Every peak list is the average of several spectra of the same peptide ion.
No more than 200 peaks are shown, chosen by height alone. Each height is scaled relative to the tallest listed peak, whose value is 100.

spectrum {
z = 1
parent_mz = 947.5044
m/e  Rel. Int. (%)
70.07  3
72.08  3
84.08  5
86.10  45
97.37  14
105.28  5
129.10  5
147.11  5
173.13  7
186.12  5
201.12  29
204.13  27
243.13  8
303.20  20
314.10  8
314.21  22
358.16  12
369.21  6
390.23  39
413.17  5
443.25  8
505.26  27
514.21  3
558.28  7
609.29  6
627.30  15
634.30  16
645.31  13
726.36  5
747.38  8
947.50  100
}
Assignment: SLIEDSVGK - 0.99
Formula: C40H70N10O16; Calculated mass: 946.4971 Da; From protein: Methyl-accepting chemotaxis protein I (tsr, P02942); Location: 419-427; Stretches of unproven order: S1-L2
Fragment ions: 72.08 = imm(V); 84.08 = imm(K-NH3); 86.10 = imm(L/I); 129.10 = y1-H2O; 147.11 = y1; 173.13 = a2; 186.12 = y2-H2O; 201.12 = b2; 204.13 = y2; 243.13 = int IE; 303.20 = y3; 314.21 = b3; 358.16 = int IED; 390.23 = y4; 443.25 = b4; 505.26 = y5; 558.28 = b5; 627.30 = b6-H2O; 634.30 = y6; 645.31 = b6; 726.36 = b7-H2O; 747.38 = y7; 947.50 = parent

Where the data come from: The origin of the sample is Escherichia coli. Fragmentation technique: HCD.